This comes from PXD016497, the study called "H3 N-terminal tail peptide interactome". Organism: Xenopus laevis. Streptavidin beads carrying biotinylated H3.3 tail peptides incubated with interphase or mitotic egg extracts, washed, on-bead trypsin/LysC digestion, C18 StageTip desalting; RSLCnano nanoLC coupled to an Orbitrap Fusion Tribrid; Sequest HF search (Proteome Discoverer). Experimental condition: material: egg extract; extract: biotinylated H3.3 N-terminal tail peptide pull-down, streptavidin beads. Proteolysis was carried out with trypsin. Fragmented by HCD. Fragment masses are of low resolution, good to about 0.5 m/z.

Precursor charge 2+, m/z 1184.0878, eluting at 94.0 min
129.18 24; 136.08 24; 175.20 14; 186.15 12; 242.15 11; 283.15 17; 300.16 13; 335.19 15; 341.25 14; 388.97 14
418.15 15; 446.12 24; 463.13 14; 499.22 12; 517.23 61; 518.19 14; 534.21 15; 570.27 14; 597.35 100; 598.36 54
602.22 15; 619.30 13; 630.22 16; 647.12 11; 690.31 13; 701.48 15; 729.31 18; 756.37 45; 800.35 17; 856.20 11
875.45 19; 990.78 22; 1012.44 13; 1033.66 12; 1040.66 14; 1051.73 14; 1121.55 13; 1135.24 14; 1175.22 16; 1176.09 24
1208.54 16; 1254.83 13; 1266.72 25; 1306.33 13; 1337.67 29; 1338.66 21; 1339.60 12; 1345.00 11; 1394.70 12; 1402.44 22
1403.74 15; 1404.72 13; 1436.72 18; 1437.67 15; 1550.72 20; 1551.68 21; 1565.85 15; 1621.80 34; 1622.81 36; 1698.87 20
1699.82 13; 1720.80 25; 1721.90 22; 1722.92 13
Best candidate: QGNYAIVANVESMDYDPLIVR, 99%
Modified residues: none; Elemental formula: C104H163N27O34S; Calculated monoisotopic mass: 2366.1576 Da; Error: +1.4 ppm; Explained intensity: 54%; Bond coverage: 14 of 20; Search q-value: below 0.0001; Observed mass: 2366.161 Da; Order taken from the database: Q1-G2, M13-D14, Y15-D16, P17-V20
Marked peaks:
175.20 y(1)
597.35 y(5)
875.45 y(7)
1121.55 y(9)
1208.54 y(10)
1337.67 y(11)
1436.72 y(12)
1550.72 y(13)
1621.80 y(14)
1720.80 y(15)
186.15 b(2)
300.16 b(3)
463.13 b(4)
534.21 b(5)
283.15 b(3)-NH3
446.12 b(4)-NH3
517.23 b(5)-NH3
630.22 b(6)-NH3
729.31 b(7)-NH3
800.35 b(8)-NH3
1012.44 b(10)-H2O
619.30 a(6)
1175.22 parent-H2O^2
136.08 immonium Y
518.19 b(5)-NH3 iso1
1338.66 y(11) iso1
1437.67 y(12) iso1
1551.68 y(13) iso1
1622.81 y(14) iso1
1721.90 y(15) iso1